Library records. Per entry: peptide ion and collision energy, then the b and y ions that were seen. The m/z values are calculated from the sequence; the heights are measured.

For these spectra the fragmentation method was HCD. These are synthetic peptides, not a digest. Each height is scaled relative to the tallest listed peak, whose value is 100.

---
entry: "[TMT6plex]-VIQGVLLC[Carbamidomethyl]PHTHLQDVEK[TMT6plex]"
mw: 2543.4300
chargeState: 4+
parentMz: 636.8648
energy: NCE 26
mass: [716.891,726.471,796.906,853.448,627.403,647.691,505.318,839.555,909.990,606.996,609.348,668.365,719.414,376.276,478.263,531.607,569.301,604.387,952.639,680.714,792.948,849.490,424.240,442.323,570.381,599.835,723.728,724.418]
RelativeIntensity: [100,48,48,41,38,38,31,31,24,17,17,17,17,14,14,14,14,14,14,10,10,10,3,3,3,3,3,3]
assignment: ["y10++","b5","y11++","y12++","b4","b15+++","y2","b6","y13++","y13+++","b14+++","y9++","y4","y1","y10+++","y11+++","y12+++","y3","b7","b16+++","b12++","b13++","y5++","b2","b3","y8++","b17+++","b11++"]

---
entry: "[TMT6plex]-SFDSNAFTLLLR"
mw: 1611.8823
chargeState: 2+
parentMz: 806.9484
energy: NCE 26
mass: [579.298,1034.599,175.119,317.202,1438.778,1296.695,1212.610,1325.694,1149.626,464.271,851.410,1099.526,998.478,666.330,833.524,947.567,615.419,762.487,288.203,401.287,514.371]
RelativeIntensity: [100,82,33,17,15,13,12,12,10,9,9,9,8,5,5,5,4,4,3,3,3]
assignment: ["b3","y9","y1","b1","b11","y11","b9","b10","y10","b2","b6","b8","b7","b4","y7","y8","y5","y6","y2","y3","y4"]

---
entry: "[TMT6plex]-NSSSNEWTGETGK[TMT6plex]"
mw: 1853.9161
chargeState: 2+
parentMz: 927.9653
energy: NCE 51
mass: [344.213,431.245,719.352,518.277,433.297,605.309,534.345,848.395,376.276]
RelativeIntensity: [100,53,44,37,27,25,18,18,16]
assignment: ["b1","b2","b5","b3","y2","b4","y3","b6","y1"]

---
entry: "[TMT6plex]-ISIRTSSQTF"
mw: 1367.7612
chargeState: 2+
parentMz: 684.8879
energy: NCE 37
mass: [1026.521,551.825,343.254,166.086,602.348,430.286,543.370,267.134,974.583,1102.642,487.795,826.405]
RelativeIntensity: [100,53,51,48,45,43,37,31,19,19,15,8]
assignment: ["y9","b8++","b1","y1","b9++","b2","b3","y2","b7","b8","b7++","y7"]

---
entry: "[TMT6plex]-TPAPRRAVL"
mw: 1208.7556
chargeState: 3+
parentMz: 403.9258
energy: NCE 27
mass: [331.218,132.102,440.280,499.308,376.734,356.235,458.309,231.170,454.785]
RelativeIntensity: [100,49,36,31,9,8,8,6,5]
assignment: ["b1","y1","y8++","b3","b5++","y6++","y4","y2","b6++"]

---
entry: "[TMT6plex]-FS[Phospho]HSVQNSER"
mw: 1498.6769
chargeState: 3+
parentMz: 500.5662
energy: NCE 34
mass: [633.295,175.119,505.237,732.363,819.396,341.152,391.194,384.668,377.239,304.162,555.253,434.202,498.231]
RelativeIntensity: [100,56,45,39,26,18,12,9,7,6,3,2,2]
assignment: ["y5","y1","y4","y6","y7","b3++","y3","b4++","b1","y2","b7++","b5++","b6++"]

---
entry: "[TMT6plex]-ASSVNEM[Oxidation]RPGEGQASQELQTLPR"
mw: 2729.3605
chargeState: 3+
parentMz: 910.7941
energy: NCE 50
mass: [475.271,688.383,272.172,301.207,175.119,574.340,388.239,817.425,727.446,385.256,486.303,1071.579,1327.696,1142.616,614.362,984.547,1610.813,856.489,1513.760,1270.675,730.854,794.883,883.961,1456.739]
RelativeIntensity: [100,58,55,51,49,48,43,30,23,16,13,10,10,9,8,8,8,6,4,3,2,2,2,2]
assignment: ["b3","b5","y2","b1","y1","b4","b2","b6","y6","y3","y4","y9","y12","y10","y5","y8","y15","y7","y14","y11","b12++","b13++","y16++","y13"]